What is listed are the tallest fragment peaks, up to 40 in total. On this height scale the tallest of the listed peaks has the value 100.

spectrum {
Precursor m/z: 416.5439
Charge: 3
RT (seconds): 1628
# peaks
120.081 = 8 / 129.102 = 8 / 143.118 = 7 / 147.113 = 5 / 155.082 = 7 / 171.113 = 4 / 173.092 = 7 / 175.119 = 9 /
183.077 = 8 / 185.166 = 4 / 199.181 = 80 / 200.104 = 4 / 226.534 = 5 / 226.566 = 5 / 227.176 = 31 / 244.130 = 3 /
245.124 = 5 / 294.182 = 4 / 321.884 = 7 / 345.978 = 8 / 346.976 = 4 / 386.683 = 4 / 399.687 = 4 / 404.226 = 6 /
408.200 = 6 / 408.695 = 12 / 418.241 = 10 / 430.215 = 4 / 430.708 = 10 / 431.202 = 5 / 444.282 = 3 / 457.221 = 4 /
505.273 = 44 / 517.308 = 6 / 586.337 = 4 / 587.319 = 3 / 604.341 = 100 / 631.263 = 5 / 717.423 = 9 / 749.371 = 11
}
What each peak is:
  147.113 y1 +K
  294.182 y2 +F
  749.371 y6
  129.102 y1-H2O
  430.708 y7-NH3++
  183.077 b2-H2O
  173.092 a2
  120.081 imm F
Leading candidate: EAVAQGFNHFK [90%]
Molecular formula: C57H82N16O16; Precursor mass error: +0.3 ppm; Cleavages seen: 3 of 10; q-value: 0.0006; Residues whose order the peaks leave open: E1-Q5, G6-H9
Looks chimeric with: LIVSGVSR (2+), giving y1 175.119, b2 227.176, y4 418.241, y5 505.273, y6 604.341, y7 717.423

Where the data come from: The specimen is from Fomitopsis pinicola. Proteolytic enzyme: trypsin. Acquisition was done on Orbitrap Exploris 480.